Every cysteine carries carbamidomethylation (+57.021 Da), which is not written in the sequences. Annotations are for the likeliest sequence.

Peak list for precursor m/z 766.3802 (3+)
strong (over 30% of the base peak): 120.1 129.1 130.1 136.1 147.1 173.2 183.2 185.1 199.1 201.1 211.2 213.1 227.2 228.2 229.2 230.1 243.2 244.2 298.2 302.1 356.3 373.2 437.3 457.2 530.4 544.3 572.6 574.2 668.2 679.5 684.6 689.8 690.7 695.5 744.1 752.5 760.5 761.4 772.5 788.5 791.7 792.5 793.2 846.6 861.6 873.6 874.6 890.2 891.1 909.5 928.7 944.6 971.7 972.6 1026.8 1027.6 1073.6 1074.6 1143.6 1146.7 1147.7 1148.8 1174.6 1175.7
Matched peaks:
- y1, 147.1
- y6, 760.5
- y7, 873.6
- y8, 944.6
- y9, 1073.6
- y10, 1174.6
- y13(2+), 752.5
- y15(2+), 861.6
- y16(2+), 890.2
- y17(2+), 971.7
- b2, 228.2
- b3, 356.3
- b8, 909.5
- y1-H2O, 129.1
- imm(F), 120.1
- imm(Y), 136.1
- y6 isotope, 761.4
- y7 isotope, 874.6
- y10 isotope, 1175.7
Candidates:
1) INQYGFADDVTEAIDELQKK 0.99
Mods: none
Calculated monoisotopic mass: 2296.1223 Da
Cleavages seen: 12 of 19
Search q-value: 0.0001
Protein's organism: Exaiptasia diaphana
Observed mass: 2296.119 Da
Residues the ladder does not order: I1-N2, F6-A7, D9-V10, D15-K19

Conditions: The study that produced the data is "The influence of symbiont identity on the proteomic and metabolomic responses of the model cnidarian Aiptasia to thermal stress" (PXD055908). Species: Exaiptasia diaphana. The protease here was trypsin. Recorded with HCD fragmentation (instrument: Orbitrap Fusion Lumos). Fragment m/z values are accurate only to about 0.5.